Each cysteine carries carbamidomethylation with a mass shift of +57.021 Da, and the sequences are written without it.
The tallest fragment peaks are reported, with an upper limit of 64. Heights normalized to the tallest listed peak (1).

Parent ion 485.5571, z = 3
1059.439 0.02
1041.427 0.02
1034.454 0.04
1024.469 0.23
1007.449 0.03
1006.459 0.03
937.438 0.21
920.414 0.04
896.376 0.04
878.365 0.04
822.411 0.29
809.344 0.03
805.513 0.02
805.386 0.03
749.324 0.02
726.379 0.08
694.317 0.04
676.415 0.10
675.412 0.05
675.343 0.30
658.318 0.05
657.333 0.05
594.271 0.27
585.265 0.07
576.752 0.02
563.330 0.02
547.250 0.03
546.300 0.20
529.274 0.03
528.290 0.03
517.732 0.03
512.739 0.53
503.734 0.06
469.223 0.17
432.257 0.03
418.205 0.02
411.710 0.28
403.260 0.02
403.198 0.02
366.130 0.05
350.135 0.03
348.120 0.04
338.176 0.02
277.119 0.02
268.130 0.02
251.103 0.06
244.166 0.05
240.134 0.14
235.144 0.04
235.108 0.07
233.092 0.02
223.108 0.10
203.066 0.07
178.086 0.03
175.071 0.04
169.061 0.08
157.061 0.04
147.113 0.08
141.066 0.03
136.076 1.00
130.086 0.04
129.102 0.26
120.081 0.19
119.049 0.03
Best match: (pyro)-EGVYSDFENREK, probability 99%
Matched intensity: 85%
Identified fragments:
1059.439 0.02 ?
1041.427 0.02 ?
1034.454 0.04 ?
1024.469 0.23 y8
1007.449 0.03 y8-NH3
1006.459 0.03 y8-H2O
937.438 0.21 y7
920.414 0.04 y7-NH3
896.376 0.04 ?
878.365 0.04 ?
822.411 0.29 y6
809.344 0.03 ?
805.513 0.02 ?
805.386 0.03 y6-NH3
749.324 0.02 ?
726.379 0.08 ?
694.317 0.04 ?
676.415 0.10 ?
675.412 0.05 ?
675.343 0.30 y5
658.318 0.05 y5-NH3
657.333 0.05 y5-H2O
594.271 0.27 y9²⁺
585.265 0.07 y9-H2O²⁺
576.752 0.02 ?
563.330 0.02 ?
547.250 0.03 ?
546.300 0.20 y4
529.274 0.03 y4-NH3
528.290 0.03 y4-H2O
517.732 0.03 ?
512.739 0.53 y8²⁺
503.734 0.06 y8-H2O²⁺
469.223 0.17 y7²⁺
432.257 0.03 y3
418.205 0.02 ?
411.710 0.28 y6²⁺
403.260 0.02 ?
403.198 0.02 y6-NH3²⁺
366.130 0.05 internal YSD
350.135 0.03 internal SDF
348.120 0.04 internal YSD-H2O
338.176 0.02 y5²⁺
277.119 0.02 internal FE
268.130 0.02 b3
251.103 0.06 internal YS
244.166 0.05 ?
240.134 0.14 a3
235.144 0.04 ?
235.108 0.07 ?
233.092 0.02 internal YS-H2O
223.108 0.10 internal YS-CO
203.066 0.07 internal SD
178.086 0.03 ?
175.071 0.04 internal SD-CO
169.061 0.08 b2
157.061 0.04 ?
147.113 0.08 y1
141.066 0.03 a2
136.076 1.00 imm. Y
130.086 0.04 y1-NH3
129.102 0.26 y1-H2O
120.081 0.19 imm. F
119.049 0.03 ?

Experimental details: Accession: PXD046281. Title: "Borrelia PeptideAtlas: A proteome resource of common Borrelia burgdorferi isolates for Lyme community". Species of origin: Borreliella burgdorferi.